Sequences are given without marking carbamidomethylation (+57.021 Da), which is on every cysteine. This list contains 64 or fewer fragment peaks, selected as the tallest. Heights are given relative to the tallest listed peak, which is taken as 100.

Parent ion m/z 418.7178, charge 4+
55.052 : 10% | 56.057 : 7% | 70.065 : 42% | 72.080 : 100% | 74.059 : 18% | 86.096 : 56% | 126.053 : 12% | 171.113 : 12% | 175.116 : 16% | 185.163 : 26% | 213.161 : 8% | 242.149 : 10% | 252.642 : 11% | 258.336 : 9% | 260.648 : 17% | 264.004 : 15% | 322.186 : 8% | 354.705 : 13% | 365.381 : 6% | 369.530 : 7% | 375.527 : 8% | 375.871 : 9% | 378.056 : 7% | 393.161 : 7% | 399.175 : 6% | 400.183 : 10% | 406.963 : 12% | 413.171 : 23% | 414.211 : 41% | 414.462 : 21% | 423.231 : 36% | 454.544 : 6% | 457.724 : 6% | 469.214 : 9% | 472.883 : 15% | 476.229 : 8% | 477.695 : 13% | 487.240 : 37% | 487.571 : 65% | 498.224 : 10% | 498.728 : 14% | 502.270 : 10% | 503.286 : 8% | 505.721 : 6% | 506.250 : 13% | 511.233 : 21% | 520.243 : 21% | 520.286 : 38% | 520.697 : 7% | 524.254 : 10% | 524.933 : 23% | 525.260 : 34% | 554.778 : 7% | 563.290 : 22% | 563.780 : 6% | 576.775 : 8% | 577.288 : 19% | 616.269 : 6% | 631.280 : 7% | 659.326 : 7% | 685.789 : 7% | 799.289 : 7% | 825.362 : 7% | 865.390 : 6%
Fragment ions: 72.080 [immonium V]; 86.096 [immonium L/I]; 70.065 [immonium P]; 414.211 [parent-H2O^4]; 520.286 [y4]; 423.231 [y3]; 185.163 [a2]; 414.462 [parent-NH3^4]; 74.059 [immonium T]; 260.648 [y4^2]; 175.116 [y1]; 502.270 [y4-H2O]; 213.161 [b2]; 322.186 [y2]; 631.280 [y10^2]; 825.362 [b7]
Sequence: VLVVCSELTIPTFR with a calcium ion in place of two protons (+37.947 Da); the site is not settled
Certainty: 90%
Alternative assignments: none close
Observed mass: 1670.842 Da

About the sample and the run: The sample under study is from Morus alba. Conditions of this sample: material: suspension culture cells; extract: total protein, phenol extraction, tryptic digest. The proteins were cleaved with trypsin. Acquired on 6550 iFunnel Q-TOF LC/MS with CID.